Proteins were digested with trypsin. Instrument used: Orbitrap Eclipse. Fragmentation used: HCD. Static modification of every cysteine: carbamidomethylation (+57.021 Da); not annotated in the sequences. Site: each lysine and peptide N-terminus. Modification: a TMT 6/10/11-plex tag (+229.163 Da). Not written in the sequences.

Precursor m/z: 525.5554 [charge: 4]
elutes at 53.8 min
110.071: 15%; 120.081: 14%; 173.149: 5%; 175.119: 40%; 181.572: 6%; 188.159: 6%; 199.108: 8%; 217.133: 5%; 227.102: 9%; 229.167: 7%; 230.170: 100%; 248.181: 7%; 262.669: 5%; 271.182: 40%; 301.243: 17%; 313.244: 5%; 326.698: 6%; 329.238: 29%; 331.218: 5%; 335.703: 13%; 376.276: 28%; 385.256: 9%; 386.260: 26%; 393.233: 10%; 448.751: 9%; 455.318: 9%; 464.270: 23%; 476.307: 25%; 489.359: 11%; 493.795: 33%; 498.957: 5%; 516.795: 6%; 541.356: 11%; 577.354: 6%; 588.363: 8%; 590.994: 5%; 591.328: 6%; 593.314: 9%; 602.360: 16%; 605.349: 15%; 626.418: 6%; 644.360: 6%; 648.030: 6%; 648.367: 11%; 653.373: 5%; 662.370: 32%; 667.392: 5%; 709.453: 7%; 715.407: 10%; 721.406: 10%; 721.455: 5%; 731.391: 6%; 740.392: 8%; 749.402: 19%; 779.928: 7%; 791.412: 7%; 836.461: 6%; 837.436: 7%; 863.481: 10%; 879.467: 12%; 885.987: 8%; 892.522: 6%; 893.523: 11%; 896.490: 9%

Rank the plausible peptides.
VFEGSPKPEEPLRR
P(correct): 99%

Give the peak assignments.
230.170 [cleaved tag] | 175.119 [y1] | 271.182 [y4^2] | 662.370 [b4] | 329.238 [b1] | 476.307 [b2] | 749.402 [b5] | 301.243 [a1] | 602.360 [b7^2] | 605.349 [b3] | 120.081 [imm(F)] | 335.703 [y5^2] | 879.467 [y7-17] | 541.356 [y4] | 715.407 [b9^2] | 721.406 [a5] | 448.751 [y7^2] | 455.318 [PK internal] | 227.102 [PE internal] | 896.490 [y7] | 199.108 [PE-28 internal] | 885.987 [y13^2] | 779.928 [b10^2] | 591.328 [y13^3+i] | 577.354 [a3] | 644.360 [b4-18] | 731.391 [b5-18] | 326.698 [y5-18^2] | 498.957 [y11^3] | 331.218 [y2] | 262.669 [y4-17^2] | 667.392 [y9-17^2] | 590.994 [y13^3] | 653.373 [y5-17]